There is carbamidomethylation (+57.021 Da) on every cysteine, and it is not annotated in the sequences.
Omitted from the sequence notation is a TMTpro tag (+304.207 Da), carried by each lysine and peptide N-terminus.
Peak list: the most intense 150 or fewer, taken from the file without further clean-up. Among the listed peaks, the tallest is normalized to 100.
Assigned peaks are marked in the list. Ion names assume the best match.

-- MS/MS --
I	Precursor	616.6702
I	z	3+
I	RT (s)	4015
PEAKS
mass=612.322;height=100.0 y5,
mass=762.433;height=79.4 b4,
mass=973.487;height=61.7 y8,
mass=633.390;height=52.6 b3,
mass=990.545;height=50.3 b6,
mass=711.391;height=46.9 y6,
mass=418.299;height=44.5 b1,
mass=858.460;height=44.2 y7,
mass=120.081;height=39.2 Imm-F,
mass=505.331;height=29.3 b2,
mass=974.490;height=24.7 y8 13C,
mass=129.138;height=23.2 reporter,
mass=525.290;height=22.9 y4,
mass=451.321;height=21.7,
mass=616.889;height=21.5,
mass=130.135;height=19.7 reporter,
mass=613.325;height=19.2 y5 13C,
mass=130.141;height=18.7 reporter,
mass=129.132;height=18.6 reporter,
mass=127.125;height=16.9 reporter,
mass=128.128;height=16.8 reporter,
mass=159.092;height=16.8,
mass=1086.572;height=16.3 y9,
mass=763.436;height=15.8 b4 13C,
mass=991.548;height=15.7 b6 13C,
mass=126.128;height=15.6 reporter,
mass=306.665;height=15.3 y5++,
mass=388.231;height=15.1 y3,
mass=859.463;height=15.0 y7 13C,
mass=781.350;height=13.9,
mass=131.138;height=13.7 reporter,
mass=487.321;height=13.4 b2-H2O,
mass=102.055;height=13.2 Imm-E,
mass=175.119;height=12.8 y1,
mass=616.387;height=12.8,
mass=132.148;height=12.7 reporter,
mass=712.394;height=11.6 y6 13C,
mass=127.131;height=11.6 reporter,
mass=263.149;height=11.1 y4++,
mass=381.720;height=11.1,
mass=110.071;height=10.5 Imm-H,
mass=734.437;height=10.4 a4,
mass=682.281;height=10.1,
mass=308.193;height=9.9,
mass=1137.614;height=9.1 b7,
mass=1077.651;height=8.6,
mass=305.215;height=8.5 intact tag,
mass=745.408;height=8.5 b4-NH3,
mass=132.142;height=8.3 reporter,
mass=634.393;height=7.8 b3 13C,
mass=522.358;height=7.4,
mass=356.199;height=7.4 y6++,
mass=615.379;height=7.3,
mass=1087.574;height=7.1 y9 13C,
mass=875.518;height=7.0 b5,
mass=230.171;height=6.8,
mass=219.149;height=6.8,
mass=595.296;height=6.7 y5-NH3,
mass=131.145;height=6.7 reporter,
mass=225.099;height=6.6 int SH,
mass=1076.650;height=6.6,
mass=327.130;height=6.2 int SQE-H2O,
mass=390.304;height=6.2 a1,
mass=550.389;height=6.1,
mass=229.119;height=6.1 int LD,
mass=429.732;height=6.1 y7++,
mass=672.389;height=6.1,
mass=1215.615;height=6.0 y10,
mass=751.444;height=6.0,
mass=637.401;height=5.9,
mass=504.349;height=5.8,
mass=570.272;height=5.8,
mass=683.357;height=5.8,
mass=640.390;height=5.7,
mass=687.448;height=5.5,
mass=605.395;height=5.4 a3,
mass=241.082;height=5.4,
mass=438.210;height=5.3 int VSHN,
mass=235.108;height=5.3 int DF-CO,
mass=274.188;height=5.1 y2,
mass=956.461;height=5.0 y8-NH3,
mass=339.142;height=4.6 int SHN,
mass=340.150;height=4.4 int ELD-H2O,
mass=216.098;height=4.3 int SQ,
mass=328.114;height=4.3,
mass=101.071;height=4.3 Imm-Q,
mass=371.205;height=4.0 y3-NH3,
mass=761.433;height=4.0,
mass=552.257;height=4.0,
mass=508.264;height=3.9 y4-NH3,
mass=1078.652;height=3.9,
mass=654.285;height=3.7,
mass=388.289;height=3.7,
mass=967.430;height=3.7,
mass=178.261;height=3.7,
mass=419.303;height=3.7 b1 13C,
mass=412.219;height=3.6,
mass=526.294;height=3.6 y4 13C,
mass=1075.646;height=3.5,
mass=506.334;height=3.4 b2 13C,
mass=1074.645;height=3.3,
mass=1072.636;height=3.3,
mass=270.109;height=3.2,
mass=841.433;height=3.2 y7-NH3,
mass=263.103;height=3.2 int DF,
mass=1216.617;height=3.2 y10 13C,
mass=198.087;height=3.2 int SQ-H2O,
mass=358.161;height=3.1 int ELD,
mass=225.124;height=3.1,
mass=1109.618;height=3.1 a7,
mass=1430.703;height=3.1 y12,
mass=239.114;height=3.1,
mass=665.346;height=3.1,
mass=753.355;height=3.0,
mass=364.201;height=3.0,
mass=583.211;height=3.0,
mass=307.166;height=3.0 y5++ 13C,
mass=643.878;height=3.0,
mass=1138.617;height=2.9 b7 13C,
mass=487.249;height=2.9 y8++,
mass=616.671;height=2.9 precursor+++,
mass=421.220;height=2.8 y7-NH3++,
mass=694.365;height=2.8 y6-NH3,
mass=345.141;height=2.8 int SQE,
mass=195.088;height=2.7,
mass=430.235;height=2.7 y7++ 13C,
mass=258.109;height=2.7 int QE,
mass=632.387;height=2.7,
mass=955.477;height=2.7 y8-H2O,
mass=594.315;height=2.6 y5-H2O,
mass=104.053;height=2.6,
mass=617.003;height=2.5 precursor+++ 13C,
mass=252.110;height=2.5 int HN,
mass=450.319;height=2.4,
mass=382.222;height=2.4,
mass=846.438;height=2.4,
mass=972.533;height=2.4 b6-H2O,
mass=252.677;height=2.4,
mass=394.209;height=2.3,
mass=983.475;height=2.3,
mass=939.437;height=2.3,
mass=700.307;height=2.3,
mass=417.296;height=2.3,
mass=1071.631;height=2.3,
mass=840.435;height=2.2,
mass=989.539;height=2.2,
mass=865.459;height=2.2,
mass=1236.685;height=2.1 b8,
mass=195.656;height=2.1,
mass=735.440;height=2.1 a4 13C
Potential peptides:
1. LSQELDFVSHNVR - 0.99
Mods: only the fixed ones
Formula: C75[13C]7H131N21[15N]2O25
Calculated monoisotopic mass: 1846.9862 Da
Intensity explained: 79%
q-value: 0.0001
From protein: Nucleobindin-1 (Nucb1, Q02819)
Precursor neutral mass: 1846.989 Da
Order not fixed by the main ion series: none

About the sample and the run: Sample organism: Mus musculus. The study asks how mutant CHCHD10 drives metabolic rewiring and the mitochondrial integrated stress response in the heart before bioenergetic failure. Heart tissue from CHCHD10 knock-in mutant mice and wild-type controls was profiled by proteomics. Sample details: material: heart. Digestion: trypsin. Fragmentation by HCD; spectra measured on Orbitrap Fusion Lumos.